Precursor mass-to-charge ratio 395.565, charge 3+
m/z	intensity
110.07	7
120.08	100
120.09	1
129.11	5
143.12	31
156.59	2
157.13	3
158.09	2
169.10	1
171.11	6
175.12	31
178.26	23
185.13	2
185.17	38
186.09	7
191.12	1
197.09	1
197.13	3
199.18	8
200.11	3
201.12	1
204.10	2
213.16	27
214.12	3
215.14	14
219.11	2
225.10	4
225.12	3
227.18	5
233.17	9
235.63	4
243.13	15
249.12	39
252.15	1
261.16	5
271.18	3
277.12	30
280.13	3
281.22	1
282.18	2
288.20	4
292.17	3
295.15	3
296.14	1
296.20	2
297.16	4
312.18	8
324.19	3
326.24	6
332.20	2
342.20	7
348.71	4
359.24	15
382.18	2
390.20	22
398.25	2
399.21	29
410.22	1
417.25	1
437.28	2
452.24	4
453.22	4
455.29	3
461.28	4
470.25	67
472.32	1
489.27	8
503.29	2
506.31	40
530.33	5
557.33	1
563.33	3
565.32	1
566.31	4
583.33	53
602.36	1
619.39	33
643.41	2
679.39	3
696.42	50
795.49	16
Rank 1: FELVLLASHR (99%)
Formula: C55H89N15O14
Backbone bonds with an ion: 8 of 9
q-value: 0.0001
Source protein: DNA-directed RNA polymerase subunit omega (rpoZ, Q2KAE9)
Position in protein: 17-26
Protein's organism: Rhizobium etli
Precursor neutral mass: 1183.673 Da
Residues the ladder does not order: F1-E2
Fragment ions:
- 175.12: y1
- 312.18: y2
- 156.59: y2++
- 399.21: y3
- 200.11: y3++
- 470.25: y4
- 235.63: y4++
- 583.33: y5
- 292.17: y5++
- 696.42: y6
- 348.71: y6++
- 795.49: y7
- 398.25: y7++
- 277.12: b2
- 390.20: b3
- 489.27: b4
- 602.36: b5
- 158.09: y1-NH3
- 295.15: y2-NH3
- 382.18: y3-NH3
- 452.24: y4-H2O
- 453.22: y4-NH3
- 565.32: y5-H2O
- 566.31: y5-NH3
- 679.39: y6-NH3
- 249.12: a2
- 461.28: a4
- 157.13: internal LA-CO
- 185.13: internal LA
- 185.17: internal LV-CO
- 199.18: internal LL-CO
- 213.16: internal LV
- 215.14: internal EL-CO
- 225.10: internal SH
- 225.12: internal EL-H2O
- 227.18: internal LL
- 243.13: internal EL
- 296.14: internal ASH
- 324.19: internal ELV-H2O
- 326.24: internal LVL
- 342.20: internal ELV
- 455.29: internal ELVL
- 110.07: H immonium
- 120.08: F immonium

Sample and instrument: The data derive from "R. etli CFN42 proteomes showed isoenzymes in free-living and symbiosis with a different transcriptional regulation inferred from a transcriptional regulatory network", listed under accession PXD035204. Sample: Rhizobium etli CFN 42. The sample: strain: CFN42; material: free-living cells; setting: free-living culture; time: 6 h growth; medium: minimal medium with ammonium chloride and succinate. Digestion: trypsin. Spectra were recorded on LTQ using HCD fragmentation.